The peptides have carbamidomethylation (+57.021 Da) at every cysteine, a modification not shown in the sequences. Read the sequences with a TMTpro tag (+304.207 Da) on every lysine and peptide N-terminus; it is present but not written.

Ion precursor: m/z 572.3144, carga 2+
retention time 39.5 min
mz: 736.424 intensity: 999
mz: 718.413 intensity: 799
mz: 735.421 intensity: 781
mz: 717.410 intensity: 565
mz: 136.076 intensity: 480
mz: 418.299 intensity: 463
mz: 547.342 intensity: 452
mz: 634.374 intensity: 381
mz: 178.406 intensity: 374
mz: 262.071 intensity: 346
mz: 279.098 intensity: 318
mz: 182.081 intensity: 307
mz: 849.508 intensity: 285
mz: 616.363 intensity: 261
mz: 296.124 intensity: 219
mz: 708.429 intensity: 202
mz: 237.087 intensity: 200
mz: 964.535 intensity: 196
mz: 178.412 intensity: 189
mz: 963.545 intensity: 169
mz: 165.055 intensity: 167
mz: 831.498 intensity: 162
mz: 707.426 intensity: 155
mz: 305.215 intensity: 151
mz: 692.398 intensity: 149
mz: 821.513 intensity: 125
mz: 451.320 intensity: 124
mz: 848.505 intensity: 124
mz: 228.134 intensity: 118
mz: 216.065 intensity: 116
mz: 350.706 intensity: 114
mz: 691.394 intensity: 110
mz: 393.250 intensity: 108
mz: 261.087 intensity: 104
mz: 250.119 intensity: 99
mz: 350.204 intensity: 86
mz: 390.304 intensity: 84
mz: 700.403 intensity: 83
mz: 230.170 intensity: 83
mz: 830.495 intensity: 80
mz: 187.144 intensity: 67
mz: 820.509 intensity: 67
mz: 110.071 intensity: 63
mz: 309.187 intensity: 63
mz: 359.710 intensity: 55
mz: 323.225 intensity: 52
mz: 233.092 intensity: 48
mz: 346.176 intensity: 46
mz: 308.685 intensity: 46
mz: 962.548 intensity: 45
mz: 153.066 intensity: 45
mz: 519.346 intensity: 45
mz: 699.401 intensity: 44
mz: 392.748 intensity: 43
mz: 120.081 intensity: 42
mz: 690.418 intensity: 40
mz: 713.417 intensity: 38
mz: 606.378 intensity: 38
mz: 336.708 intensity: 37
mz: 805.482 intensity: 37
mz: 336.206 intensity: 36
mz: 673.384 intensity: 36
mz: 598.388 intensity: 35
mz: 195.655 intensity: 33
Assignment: LESTLNY
Chance of being right: 0.99
Modifications: only the fixed ones
Chemical formula: C45[13C]7H83N9[15N]2O17
Intensity explained: 45%
Backbone bonds with an ion: 6 of 6
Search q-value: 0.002
Protein match: Coatomer subunit beta' (COPB2, P35606)
Peptide ends: one end was not made by the enzyme
Peak assignments: y1 182.081, y2 296.124, b1 418.299, b2 547.342, b3 634.374, b4 735.421, b5 848.505, b6 962.548, y2-NH3 279.098, b3-H2O 616.363, b4-H2O 717.410, b5-H2O 830.495, a1 390.304, a2 519.346, a3 606.378, a4 707.426, a5 820.509, int. LN 228.134, Y immonium 136.076, intact tag 305.215

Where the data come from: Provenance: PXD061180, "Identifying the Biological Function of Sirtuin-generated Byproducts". Sample species: Homo sapiens. Conditions of this sample: strain: HCT116; material: cell lysate; extract: soluble fraction after 48-58 °C heat gradient; multiplexed treatments: water control, O-acetyl-ADP-ribose, ADP-ribose, nicotinamide, NAD, AMP (1 mM each). Proteolysis: trypsin. Instrument and fragmentation method: Orbitrap Fusion Lumos, HCD.